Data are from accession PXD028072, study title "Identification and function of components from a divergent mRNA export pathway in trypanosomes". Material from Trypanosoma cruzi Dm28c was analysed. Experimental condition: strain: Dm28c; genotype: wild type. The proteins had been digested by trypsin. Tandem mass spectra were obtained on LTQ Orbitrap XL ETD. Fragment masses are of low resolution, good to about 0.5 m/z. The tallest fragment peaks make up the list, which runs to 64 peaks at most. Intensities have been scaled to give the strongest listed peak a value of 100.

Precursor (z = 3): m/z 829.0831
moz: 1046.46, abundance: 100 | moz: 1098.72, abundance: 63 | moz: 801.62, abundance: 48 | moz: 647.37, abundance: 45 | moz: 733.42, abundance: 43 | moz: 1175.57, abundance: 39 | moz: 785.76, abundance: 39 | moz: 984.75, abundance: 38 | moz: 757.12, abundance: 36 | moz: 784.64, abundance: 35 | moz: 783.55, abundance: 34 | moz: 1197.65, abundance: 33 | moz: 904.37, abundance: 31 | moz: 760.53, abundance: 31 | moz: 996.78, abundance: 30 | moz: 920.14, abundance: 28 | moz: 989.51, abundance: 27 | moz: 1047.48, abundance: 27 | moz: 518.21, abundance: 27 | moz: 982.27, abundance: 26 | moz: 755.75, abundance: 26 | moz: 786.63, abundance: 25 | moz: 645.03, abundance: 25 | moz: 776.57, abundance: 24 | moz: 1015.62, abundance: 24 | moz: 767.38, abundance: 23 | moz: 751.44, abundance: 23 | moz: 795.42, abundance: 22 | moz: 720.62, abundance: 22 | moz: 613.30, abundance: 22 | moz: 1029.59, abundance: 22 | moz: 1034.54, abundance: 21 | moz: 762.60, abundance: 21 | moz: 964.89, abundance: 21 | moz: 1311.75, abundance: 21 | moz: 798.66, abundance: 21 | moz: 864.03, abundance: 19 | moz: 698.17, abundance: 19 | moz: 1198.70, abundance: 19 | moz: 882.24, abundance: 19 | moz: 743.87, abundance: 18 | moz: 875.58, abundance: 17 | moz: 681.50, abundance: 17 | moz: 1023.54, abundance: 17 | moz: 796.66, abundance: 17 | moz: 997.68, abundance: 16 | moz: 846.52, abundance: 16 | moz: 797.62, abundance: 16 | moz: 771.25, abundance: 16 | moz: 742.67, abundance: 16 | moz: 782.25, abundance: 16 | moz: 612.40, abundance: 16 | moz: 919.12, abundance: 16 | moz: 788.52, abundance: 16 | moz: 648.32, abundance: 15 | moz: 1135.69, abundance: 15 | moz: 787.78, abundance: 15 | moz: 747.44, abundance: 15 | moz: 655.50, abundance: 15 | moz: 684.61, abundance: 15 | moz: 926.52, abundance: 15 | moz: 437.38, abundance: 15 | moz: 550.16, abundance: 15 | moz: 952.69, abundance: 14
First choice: TDPTVVKDELVLEGNDLEEVS[Formyl]R (confidence 0.35)
Precursor neutral mass: 2484.227 Da
Identified fragments:
moz: 1046.46, abundance: 100, ann: y9+ | moz: 1098.72, abundance: 63, ann: b20++ | moz: 801.62, abundance: 48, ann: n/a | moz: 647.37, abundance: 45, ann: y5+ | moz: 733.42, abundance: 43, ann: n/a | moz: 1175.57, abundance: 39, ann: y10+ | moz: 785.76, abundance: 39, ann: n/a | moz: 984.75, abundance: 38, ann: b18++ | moz: 757.12, abundance: 36, ann: y20+++ | moz: 784.64, abundance: 35, ann: n/a | moz: 783.55, abundance: 34, ann: n/a | moz: 1197.65, abundance: 33, ann: b11+ | moz: 904.37, abundance: 31, ann: n/a | moz: 760.53, abundance: 31, ann: y6+ | moz: 996.78, abundance: 30, ann: n/a | moz: 920.14, abundance: 28, ann: b17++ | moz: 989.51, abundance: 27, ann: y8+ | moz: 1047.48, abundance: 27, ann: y9+ M+1 | moz: 518.21, abundance: 27, ann: y4+ | moz: 982.27, abundance: 26, ann: n/a | moz: 755.75, abundance: 26, ann: n/a | moz: 786.63, abundance: 25, ann: n/a | moz: 645.03, abundance: 25, ann: y11++ | moz: 776.57, abundance: 24, ann: n/a | moz: 1015.62, abundance: 24, ann: n/a | moz: 767.38, abundance: 23, ann: n/a | moz: 751.44, abundance: 23, ann: n/a | moz: 795.42, abundance: 22, ann: n/a | moz: 720.62, abundance: 22, ann: b13++ | moz: 613.30, abundance: 22, ann: b6+ | moz: 1029.59, abundance: 22, ann: n/a | moz: 1034.54, abundance: 21, ann: n/a | moz: 762.60, abundance: 21, ann: n/a | moz: 964.89, abundance: 21, ann: n/a | moz: 1311.75, abundance: 21, ann: n/a | moz: 798.66, abundance: 21, ann: n/a | moz: 864.03, abundance: 19, ann: n/a | moz: 698.17, abundance: 19, ann: n/a | moz: 1198.70, abundance: 19, ann: b11+ M+1 | moz: 882.24, abundance: 19, ann: n/a | moz: 743.87, abundance: 18, ann: n/a | moz: 875.58, abundance: 17, ann: y7+ | moz: 681.50, abundance: 17, ann: n/a | moz: 1023.54, abundance: 17, ann: n/a | moz: 796.66, abundance: 17, ann: n/a | moz: 997.68, abundance: 16, ann: n/a | moz: 846.52, abundance: 16, ann: n/a | moz: 797.62, abundance: 16, ann: n/a | moz: 771.25, abundance: 16, ann: n/a | moz: 742.67, abundance: 16, ann: n/a | moz: 782.25, abundance: 16, ann: n/a | moz: 612.40, abundance: 16, ann: n/a | moz: 919.12, abundance: 16, ann: n/a | moz: 788.52, abundance: 16, ann: n/a | moz: 648.32, abundance: 15, ann: y5+ M+1 | moz: 1135.69, abundance: 15, ann: n/a | moz: 787.78, abundance: 15, ann: n/a | moz: 747.44, abundance: 15, ann: n/a | moz: 655.50, abundance: 15, ann: n/a | moz: 684.61, abundance: 15, ann: n/a | moz: 926.52, abundance: 15, ann: n/a | moz: 437.38, abundance: 15, ann: n/a | moz: 550.16, abundance: 15, ann: n/a | moz: 952.69, abundance: 14, ann: n/a